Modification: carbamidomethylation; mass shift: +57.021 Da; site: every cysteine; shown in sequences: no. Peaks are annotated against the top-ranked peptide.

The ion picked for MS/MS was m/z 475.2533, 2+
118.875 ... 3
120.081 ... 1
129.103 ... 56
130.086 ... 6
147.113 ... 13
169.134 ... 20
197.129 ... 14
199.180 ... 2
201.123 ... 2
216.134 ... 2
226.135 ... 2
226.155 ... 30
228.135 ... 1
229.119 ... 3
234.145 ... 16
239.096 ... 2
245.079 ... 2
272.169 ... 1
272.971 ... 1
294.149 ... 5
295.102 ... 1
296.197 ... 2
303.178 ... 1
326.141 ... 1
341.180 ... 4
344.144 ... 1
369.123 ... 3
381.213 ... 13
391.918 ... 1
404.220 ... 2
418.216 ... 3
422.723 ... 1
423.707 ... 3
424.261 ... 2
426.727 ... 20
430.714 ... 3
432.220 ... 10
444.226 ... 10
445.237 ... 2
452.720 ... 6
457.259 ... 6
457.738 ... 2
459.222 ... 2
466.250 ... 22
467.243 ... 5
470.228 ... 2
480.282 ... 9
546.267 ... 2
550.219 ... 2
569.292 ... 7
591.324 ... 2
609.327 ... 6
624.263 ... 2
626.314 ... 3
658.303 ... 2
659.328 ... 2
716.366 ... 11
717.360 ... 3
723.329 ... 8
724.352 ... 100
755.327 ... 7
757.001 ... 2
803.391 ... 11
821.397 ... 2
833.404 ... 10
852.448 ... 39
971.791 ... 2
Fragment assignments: 147.113 y1; 234.145 y2; 381.213 y3; 480.282 y4; 609.327 y5; 724.352 y6; 852.448 y7; 426.727 y7^2; 226.155 b2; 341.180 b3; 470.228 b4; 569.292 b5; 716.366 b6; 803.391 b7; 129.103 y1-H2O; 130.086 y1-NH3; 216.134 y2-H2O; 418.216 y7-NH3^2; 466.250 precursor-H2O^2; 201.123 int EV-CO; 229.119 int EV; 245.079 int DE; 344.144 int DEV; 120.081 imm F
Best candidate: PKDEVFSK
Reliability: near certain, 99%
Elemental formula: C43H68N10O14
Calculated mass: 948.4916 Da
Error: +0.4 ppm
Explained intensity: 70%
Cleavages seen: 7 of 7
Organism: Homo sapiens
Residues the ladder does not order: none

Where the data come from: The sample was prepared from Homo sapiens. Protease: trypsin. How were the ions fragmented? By HCD.